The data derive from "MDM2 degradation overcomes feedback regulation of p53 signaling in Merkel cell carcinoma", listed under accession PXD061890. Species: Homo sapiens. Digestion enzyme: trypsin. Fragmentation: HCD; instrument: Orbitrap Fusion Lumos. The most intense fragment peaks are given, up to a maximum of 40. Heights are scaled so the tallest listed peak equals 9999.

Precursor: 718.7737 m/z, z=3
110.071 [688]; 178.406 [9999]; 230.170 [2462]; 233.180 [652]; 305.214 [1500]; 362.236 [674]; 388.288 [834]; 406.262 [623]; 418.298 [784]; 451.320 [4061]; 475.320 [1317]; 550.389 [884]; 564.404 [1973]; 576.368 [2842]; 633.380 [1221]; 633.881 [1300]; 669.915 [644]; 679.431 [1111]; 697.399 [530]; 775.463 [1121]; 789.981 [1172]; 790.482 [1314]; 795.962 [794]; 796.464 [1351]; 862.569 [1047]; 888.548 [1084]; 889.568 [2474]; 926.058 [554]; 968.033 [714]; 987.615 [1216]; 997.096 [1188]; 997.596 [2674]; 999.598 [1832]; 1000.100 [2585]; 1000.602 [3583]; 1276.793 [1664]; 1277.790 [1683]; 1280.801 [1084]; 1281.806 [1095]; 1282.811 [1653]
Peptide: [TMTpro]-GITPC[Carbamidomethyl]K[TMTpro]PIDIK[TMTpro] [firm]
Modifications: a TMTpro tag on the N-terminus, carbamidomethylation on C5, a TMTpro tag on K6 and a TMTpro tag on K11
Formula: C79[13C]21H171N17[15N]6O25S
Intensity explained: 35%
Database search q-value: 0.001
From protein: Dihydroxyacetone phosphate acyltransferase (GNPAT, O15228)
Measured neutral mass: 2153.299 Da
Order taken from the database: P4-K6, P7-I8
Peaks accounted for: y1 451.320 | b3 576.368 | y5 889.568 | y2 564.404 | tag ion 305.214 | b9^2+i 796.464 | b2 475.320 | y8^2+i 790.482 | b6^2+i 633.881 | b6^2 633.380 | y8^2 789.981 | y3 679.431 | b9^2 795.962 | b1 362.236